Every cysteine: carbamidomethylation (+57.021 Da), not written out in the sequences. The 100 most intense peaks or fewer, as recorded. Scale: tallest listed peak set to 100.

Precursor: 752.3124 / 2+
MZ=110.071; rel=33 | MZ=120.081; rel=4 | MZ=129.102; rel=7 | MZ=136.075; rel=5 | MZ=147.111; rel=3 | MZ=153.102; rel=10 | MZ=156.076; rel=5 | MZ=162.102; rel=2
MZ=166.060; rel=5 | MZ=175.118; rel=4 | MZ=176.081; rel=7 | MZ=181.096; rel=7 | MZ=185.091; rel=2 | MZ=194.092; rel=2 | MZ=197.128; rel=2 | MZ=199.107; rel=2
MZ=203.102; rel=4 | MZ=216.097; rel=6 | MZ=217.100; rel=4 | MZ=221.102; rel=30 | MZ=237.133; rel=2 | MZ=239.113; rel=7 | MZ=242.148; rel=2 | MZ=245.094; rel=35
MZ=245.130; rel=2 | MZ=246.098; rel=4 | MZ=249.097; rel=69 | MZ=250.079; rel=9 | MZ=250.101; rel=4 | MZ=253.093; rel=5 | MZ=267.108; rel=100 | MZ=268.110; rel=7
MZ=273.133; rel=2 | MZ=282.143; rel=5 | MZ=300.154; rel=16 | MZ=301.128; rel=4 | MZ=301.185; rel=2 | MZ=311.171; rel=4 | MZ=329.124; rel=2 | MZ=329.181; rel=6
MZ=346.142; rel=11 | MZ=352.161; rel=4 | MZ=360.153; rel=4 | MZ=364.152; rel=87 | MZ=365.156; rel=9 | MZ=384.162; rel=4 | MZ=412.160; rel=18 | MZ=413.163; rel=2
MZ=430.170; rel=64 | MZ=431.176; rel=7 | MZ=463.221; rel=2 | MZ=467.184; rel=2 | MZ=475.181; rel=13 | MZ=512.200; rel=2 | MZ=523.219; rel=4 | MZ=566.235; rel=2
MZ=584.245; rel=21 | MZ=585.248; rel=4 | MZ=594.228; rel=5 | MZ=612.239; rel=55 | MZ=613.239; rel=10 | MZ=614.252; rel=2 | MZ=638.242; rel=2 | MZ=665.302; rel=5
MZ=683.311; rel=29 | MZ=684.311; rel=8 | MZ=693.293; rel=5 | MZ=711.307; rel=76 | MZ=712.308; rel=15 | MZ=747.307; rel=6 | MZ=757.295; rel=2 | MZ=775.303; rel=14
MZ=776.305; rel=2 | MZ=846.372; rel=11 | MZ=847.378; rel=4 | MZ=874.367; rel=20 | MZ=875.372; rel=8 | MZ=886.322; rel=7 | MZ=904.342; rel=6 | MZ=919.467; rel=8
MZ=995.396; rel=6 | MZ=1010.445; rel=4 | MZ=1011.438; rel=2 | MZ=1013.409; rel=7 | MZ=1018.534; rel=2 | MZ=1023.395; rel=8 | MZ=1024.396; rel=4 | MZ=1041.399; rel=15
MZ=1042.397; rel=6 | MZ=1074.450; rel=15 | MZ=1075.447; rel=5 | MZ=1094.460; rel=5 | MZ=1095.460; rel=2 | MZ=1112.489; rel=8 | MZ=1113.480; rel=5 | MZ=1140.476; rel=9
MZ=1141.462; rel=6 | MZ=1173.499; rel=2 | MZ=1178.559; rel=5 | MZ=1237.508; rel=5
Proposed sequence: EHYPFDDHVPM[+15.9949]T (prob. 0.99)
PTMs: oxidation on M11
Theoretical neutral mass: 1502.6136 Da
Backbone bonds with an ion: 5 of 11
Protein match: 2-oxoisovalerate dehydrogenase subunit alpha (MEDL_18244, A0A8S3R720)
Position in protein: 418-429
Organism: Mytilus edulis
Order not fixed by the main ion series: E1-H2, P4-D7, P10-T12
Fragment matches: 110.071: imm. H | 120.081: imm. F | 136.075: imm. Y | 197.128: internal VP | 203.102: y2-CH4SO+ | 217.100: internal PM[+15.9949]-CO | 237.133: internal HV | 239.113: a2+ | 245.094: internal PM[+15.9949] | 246.098: internal PM[+15.9949] isotope | 249.097: b2-H2O+ | 250.101: b2-H2O+ isotope | 253.093: internal DH | 267.108: b2+ | 268.110: b2+ isotope | 273.133: internal HY-CO | 300.154: y3-CH4SO+ | 301.128: internal HY | 346.142: y3-H2O+ | 352.161: internal DHV | 360.153: internal PFD | 364.152: y3+ | 365.156: y3+ isotope | 412.160: b3-H2O+ | 413.163: b3-H2O+ isotope | 430.170: b3+ | 431.176: b3+ isotope | 463.221: y4+ | 467.184: internal DDHV | 475.181: internal PFDD | 512.200: b8-H2O++ | 523.219: internal YPFD | 612.239: internal PFDDH | 613.239: internal PFDDH isotope | 711.307: internal PFDDHV | 712.308: internal PFDDHV isotope | 904.342: b7+ | 1013.409: a8+ | 1023.395: b8-H2O+ | 1024.396: b8-H2O+ isotope | 1041.399: b8+ | 1042.397: b8+ isotope | 1074.450: y9+ | 1075.447: y9+ isotope | 1140.476: b9+

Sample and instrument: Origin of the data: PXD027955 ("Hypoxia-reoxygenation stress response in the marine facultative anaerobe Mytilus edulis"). This one is from Mytilus edulis. Recorded for this sample: material: digestive gland mitochondria; extract: phosphoprotein enrichment; treatment: normoxic control. Digestion was done with trypsin. Spectrometer: Q Exactive.